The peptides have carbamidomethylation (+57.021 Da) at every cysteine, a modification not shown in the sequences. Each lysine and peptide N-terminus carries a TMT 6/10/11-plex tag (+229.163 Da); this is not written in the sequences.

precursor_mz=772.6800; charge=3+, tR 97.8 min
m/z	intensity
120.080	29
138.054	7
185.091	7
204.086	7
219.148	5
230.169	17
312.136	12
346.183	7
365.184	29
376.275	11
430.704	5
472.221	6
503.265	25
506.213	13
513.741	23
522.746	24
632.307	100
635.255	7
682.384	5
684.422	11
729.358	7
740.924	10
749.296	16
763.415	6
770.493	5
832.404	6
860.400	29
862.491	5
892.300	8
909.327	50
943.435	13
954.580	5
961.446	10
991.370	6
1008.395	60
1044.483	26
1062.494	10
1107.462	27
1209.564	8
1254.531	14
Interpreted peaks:
346.18: y3
506.21: y4
635.26: y5
749.30: y6
909.33: y7
1008.40: y8
1107.46: y9
1254.53: y10
503.27: b3
632.31: b4
729.36: b5
860.40: b6
961.45: b7
1062.49: b8
1209.56: b9
892.30: y7-NH3
991.37: y8-NH3
943.44: b7-H2O
1044.48: b8-H2O
832.40: a6
120.08: imm. F
230.17: tag ion
Shortlist:
* SADEPMTTFVVCNECGNR 0.99
PTMs: only the fixed ones; Observed mass: 2315.018 Da

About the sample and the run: The origin of the sample is Felis catus. Recorded for this sample: material: kidney cortex. Proteolytic enzyme: trypsin. MS used: Orbitrap Fusion Lumos.